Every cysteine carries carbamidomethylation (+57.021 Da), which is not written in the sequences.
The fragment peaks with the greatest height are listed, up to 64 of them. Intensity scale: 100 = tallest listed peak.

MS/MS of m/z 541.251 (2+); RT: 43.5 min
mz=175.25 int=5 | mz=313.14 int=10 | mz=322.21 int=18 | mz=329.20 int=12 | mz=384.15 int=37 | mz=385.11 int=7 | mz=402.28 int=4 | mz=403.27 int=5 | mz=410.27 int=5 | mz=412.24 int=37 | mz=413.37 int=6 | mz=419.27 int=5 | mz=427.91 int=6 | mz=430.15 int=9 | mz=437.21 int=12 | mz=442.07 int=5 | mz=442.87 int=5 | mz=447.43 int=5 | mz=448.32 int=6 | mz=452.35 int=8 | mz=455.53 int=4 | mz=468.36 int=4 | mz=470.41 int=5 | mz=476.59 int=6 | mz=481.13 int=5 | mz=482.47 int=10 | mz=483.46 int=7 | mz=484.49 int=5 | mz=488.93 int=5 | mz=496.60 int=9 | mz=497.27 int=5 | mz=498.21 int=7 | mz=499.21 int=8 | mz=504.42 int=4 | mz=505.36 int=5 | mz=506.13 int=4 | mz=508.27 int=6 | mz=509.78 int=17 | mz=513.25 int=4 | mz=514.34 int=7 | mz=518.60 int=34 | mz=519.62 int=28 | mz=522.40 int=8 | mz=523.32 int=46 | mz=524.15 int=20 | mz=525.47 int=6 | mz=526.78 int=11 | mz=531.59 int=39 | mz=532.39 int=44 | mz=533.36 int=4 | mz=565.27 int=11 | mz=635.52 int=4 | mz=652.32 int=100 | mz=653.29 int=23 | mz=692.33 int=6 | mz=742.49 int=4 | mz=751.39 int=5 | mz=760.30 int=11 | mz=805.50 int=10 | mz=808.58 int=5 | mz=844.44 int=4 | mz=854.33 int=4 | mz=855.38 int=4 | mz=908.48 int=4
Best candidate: EGSGVSQDFR (confidence 99%)
Molecular formula: C44H68N14O18
Theoretical neutral mass: 1080.4836 Da
Explained intensity: 40%
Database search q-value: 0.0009
Measured neutral mass: 1080.487 Da
Fragment assignments:
y1+: 175.25
b4-H2O+: 313.14
y2+: 322.21
b5-H2O+: 412.24
b5-H2O+ 13C: 413.37
y3-H2O+: 419.27
b5+: 430.15
y3+: 437.21
b6-H2O+: 499.21
precursor-H2O++: 532.39
y4+: 565.27
y5+: 652.32
y5+ 13C: 653.29
y6+: 751.39
b8+: 760.30

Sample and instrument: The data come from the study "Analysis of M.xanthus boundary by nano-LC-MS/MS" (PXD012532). The sample was obtained from Myxococcus xanthus DK 1622. Experimental condition: strain: DK1622; material: colony cells from interaction zone; medium: CTT agar (1.5%); pairing: wild type with wild type (non-boundary); genotype: wild type. The digesting enzyme was trypsin. Fragment spectra were generated by CID and measured on LTQ Orbitrap Velos. MS2 resolution: low (0.5 m/z tolerance).